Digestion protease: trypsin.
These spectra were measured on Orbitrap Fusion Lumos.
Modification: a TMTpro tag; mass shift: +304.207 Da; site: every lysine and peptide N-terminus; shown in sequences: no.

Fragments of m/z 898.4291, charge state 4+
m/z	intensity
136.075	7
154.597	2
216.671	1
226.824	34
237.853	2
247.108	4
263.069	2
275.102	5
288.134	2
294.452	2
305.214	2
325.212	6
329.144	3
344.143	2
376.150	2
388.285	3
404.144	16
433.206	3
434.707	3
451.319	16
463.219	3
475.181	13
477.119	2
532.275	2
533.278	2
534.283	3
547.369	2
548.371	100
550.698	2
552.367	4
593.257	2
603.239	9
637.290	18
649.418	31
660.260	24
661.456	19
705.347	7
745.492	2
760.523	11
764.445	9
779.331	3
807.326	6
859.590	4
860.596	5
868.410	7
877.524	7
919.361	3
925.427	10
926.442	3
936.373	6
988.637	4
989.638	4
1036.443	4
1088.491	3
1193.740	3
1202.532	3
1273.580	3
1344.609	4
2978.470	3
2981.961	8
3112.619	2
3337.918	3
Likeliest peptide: GGDGNYGYNAATEEYGNMIDM[Oxidation]GILDPTK, 0.50; GGDGNYGYNAATEEYGNM[Oxidation]IDMGILDPTK, 0.40
The peaks do not settle the modification site.
Neutral mass: 3589.687 Da
Peaks accounted for (best match):
ion	m/z
Y immonium	136.075
intact tag	305.214
y3^2	325.212
internal-IDM[Oxidation]	376.150
y1	451.319
b3	534.283
y2	552.367
y3	649.418
b5	705.347
y4	764.445
b6	868.410
y5	877.524
b7	925.427
b8	1088.491
b9	1202.532
b10	1273.580
b11	1344.609